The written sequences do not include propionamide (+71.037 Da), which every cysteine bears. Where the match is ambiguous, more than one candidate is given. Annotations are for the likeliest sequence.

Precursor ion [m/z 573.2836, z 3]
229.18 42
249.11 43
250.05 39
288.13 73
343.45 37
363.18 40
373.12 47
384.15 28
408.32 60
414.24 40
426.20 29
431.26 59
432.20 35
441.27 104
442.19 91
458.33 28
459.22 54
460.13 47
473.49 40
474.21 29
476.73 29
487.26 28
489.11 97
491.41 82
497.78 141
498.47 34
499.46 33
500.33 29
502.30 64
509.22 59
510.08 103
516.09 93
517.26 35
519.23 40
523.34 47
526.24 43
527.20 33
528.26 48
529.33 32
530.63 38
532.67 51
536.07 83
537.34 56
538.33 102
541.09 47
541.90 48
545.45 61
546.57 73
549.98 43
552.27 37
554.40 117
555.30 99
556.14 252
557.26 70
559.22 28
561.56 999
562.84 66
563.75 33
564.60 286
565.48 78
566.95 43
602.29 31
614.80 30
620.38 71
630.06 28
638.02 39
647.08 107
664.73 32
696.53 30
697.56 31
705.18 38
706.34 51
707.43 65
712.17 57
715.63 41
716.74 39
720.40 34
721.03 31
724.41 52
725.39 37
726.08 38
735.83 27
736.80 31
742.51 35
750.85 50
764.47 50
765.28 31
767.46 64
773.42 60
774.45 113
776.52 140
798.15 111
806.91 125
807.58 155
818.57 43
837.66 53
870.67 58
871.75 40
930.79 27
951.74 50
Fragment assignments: 491.41 -> y4, 620.38 -> y5 +E, 767.46 -> y6 +F, 441.27 -> y7(2+) +N, 497.78 -> y8(2+) +I, 647.08 -> y11(2+) +QGI, 724.41 -> b8, 806.91 -> b15(2+), 798.15 -> b15-H2O(2+), 554.40 -> b6 or y9(2+)
Possible peptides:
- GDGPVQGIINFEQKES, almost certain
Precursor error: -1.7 ppm | Intensity explained: 14% | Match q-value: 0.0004 | Protein: Superoxide dismutase [Cu-Zn] (SOD1, P00441) | Position in protein: 11-26 | Species: Homo sapiens | Measured neutral mass: 1716.829 Da | Peptide ends: one end was not made by the enzyme

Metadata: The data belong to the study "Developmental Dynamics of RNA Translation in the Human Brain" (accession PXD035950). Species of origin: Homo sapiens. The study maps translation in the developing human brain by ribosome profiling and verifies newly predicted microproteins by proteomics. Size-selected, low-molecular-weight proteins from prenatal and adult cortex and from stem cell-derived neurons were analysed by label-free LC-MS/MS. Sample details: material: neurons. Cleavage enzyme: trypsin. How were the spectra acquired? On LTQ Orbitrap Velos, using CID. Fragments were measured at unit resolution, so match them within 0.5 m/z.